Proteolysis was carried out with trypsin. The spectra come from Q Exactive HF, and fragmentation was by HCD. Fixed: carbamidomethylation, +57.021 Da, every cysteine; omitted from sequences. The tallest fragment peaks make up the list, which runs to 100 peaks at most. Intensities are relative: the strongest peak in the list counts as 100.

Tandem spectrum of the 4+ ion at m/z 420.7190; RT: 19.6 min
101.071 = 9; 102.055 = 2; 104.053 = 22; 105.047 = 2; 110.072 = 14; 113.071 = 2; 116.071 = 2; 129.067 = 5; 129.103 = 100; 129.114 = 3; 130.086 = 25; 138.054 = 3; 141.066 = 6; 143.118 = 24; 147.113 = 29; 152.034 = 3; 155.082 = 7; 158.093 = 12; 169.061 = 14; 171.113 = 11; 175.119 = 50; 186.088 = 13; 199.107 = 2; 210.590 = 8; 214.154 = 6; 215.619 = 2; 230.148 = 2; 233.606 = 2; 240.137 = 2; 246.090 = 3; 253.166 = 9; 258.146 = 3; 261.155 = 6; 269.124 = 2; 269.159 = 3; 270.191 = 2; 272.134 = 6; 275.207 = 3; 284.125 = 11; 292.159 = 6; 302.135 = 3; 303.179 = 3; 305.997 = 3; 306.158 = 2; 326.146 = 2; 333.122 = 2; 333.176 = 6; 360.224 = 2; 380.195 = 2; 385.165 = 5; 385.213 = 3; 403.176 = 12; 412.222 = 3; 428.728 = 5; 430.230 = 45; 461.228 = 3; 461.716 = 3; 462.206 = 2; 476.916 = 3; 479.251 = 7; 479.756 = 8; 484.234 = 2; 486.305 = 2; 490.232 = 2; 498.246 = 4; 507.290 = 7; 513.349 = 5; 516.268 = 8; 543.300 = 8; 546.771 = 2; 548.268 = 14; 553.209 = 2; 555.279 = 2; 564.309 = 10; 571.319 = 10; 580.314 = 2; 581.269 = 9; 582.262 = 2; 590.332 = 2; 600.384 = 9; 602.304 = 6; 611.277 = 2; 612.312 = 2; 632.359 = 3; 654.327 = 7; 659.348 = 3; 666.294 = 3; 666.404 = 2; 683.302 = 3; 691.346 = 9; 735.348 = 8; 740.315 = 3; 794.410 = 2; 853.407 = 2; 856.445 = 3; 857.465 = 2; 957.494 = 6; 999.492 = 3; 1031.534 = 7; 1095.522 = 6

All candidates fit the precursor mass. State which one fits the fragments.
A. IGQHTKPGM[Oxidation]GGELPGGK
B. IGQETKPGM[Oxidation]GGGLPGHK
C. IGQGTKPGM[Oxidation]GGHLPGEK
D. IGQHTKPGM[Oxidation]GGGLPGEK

C = IGQGTKPGM[Oxidation]GGHLPGEK. b and y ion matches: 5 for A, 4 for B, 11 for C and 7 for D.

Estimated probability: 0.99
Fragment ions:
immonium Q 101.071
immonium E 102.055
immonium M 104.053
immonium H 110.072
y1-H2O 129.103
y1-NH3 130.086
a2 143.118
y1 147.113
b2 171.113
y4^2 215.619
y2-H2O 258.146
internal PGE 284.125
y3 333.176
y4-H2O 412.222
y4 430.230
y14^3 461.228
y11-CH4SO^2 516.268
y11^2 548.268
y12-CH4SO^2 580.314
y12^2 612.312
y13-NH3^2 654.327
y14-CH4SO^2 659.348
y14^2 691.346
y8 794.410
y11 1095.522